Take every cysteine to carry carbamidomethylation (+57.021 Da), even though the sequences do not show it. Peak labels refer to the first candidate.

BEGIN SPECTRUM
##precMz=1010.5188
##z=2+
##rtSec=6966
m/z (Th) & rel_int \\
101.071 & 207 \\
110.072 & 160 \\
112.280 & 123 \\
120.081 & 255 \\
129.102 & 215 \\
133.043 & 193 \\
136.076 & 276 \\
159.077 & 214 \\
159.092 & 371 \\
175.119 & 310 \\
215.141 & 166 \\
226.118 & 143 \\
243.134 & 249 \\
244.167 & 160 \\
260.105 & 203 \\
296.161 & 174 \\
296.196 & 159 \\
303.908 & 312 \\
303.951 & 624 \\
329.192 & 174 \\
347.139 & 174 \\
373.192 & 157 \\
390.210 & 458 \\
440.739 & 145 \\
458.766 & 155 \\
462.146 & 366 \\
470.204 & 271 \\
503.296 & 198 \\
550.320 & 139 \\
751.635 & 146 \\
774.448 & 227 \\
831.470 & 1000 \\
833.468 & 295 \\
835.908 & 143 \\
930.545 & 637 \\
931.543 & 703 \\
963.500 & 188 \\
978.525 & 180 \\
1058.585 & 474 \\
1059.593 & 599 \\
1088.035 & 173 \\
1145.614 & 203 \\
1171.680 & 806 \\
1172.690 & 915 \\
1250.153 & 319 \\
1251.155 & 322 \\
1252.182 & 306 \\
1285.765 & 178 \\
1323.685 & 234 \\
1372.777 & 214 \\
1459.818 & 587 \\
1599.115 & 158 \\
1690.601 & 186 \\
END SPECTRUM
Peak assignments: 175.119 is y1; 390.210 is y4; 503.296 is y5; 774.448 is y8; 831.470 is y9; 930.545 is y10; 1059.593 is y11; 1285.765 is y13; 1372.777 is y14; 1459.818 is y15; 462.146 is b3; 347.139 is internal-CVS; 133.043 is C(cam) immonium; 159.092 is W immonium; 931.543 is y10 isotope
Matches:
- WDCVSSILQ[+0.9840]VGGTIIGSAR - speculative

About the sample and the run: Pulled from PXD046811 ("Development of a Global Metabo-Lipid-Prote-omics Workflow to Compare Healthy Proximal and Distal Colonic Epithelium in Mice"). Organism of origin: Mus musculus. The sample: genotype: wild type; health: healthy. Enzyme used for proteolysis: trypsin. Mass spectrometer: Q Exactive HF-X. Fragmentation method: HCD.